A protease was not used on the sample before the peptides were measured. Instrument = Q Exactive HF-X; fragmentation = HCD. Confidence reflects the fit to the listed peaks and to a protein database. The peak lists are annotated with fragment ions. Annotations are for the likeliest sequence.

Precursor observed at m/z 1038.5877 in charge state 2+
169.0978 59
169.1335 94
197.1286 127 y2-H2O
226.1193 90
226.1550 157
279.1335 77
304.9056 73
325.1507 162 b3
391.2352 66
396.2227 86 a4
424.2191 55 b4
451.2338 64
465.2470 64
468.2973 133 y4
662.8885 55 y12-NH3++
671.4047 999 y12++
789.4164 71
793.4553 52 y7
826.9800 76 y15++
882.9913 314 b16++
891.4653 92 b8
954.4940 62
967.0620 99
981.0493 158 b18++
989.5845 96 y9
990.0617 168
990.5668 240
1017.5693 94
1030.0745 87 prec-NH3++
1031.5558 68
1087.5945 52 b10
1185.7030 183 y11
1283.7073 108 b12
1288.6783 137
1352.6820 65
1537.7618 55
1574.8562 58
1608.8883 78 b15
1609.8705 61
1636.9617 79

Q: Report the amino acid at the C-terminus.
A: Proline, i.e. P.

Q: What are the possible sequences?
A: (pyro)-QVNVPVDRPVPVPVERPVP
Est. probability: 0.99
Alternative assignments: none close

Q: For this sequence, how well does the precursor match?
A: The error is +3.9 ppm relative to the theoretical m/z of 1038.5837.

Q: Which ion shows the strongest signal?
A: m/z 671.4047 corresponds to y12++, i.e. the last 12 residues (RPVPVPVERPVP), charge 2+.

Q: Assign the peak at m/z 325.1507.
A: The ion observed at m/z 325.1507 is b3. It represents the first 3 residues (QVN), charge 1+.

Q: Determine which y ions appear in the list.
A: y4, y7, y9, y11, y12 and y15.